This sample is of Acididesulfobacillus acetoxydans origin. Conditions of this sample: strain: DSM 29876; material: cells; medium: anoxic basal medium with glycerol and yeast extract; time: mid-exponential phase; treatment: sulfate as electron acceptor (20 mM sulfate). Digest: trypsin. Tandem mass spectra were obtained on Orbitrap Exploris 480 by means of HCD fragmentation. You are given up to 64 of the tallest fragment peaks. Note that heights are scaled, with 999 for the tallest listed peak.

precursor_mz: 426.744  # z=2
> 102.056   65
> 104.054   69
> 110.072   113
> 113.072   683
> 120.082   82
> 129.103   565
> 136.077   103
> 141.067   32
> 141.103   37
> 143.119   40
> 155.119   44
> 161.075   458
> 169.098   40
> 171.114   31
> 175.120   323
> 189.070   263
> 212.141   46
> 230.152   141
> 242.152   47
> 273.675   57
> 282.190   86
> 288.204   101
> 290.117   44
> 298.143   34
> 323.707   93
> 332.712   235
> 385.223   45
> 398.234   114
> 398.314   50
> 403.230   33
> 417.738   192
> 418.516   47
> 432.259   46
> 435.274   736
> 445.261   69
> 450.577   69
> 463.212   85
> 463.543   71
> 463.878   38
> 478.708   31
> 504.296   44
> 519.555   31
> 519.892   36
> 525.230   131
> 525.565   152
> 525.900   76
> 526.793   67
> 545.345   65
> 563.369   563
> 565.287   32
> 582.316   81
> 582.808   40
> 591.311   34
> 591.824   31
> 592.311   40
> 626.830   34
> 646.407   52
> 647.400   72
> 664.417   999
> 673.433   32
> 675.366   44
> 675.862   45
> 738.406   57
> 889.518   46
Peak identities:
mz,ion
175.120,y1 +R
288.204,y2 +L
435.274,y3 +F
563.369,y4 +K
282.190,y4^2
664.417,y5 +T
332.712,y5^2
398.234,y6^2 +M
189.070,b2 +GM
290.117,b3 +T
565.287,b5 +KF
273.675,y4-NH3^2
646.407,y5-H2O
323.707,y5-H2O^2
161.075,a2
417.738,precursor-H2O^2
212.141,internal-TK-H2O
230.152,internal-TK
104.054,imm M
120.082,imm F
Top hit: GMTKFLR, probability 99%
Mods: none; Theoretical neutral mass: 851.4687 Da; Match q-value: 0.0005; Measured neutral mass: 851.473 Da; Termini: one end was not made by the enzyme